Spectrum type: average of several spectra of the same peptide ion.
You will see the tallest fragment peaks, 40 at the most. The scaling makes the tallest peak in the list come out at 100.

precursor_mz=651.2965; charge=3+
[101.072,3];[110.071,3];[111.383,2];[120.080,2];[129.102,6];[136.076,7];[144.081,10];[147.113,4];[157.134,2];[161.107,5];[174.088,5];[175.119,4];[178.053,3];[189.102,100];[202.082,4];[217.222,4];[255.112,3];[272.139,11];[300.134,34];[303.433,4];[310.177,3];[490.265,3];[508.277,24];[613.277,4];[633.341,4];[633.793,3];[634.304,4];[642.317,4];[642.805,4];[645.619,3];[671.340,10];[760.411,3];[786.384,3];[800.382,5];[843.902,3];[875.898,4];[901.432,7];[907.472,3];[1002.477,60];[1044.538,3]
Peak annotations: y1 at 175.119, y6 at 760.411, y7 at 907.472, y8 at 1044.538, y14++ at 875.898, y15+++ at 613.277, b2 at 202.082, y14-CH4SO++ at 843.902, a2 at 174.088, precursor-NH3+++ at 645.619, imm(Q) at 101.072, imm(H) at 110.071, imm(F) at 120.080
Candidate sequences:
1. NSDSNDM[Oxidation]KHFMQNVLR - 90%
Theoretical neutral mass: 1950.8676 Da
Cleavages seen: 6 of 15

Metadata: Taxon: Escherichia coli. The data were collected using HCD fragmentation.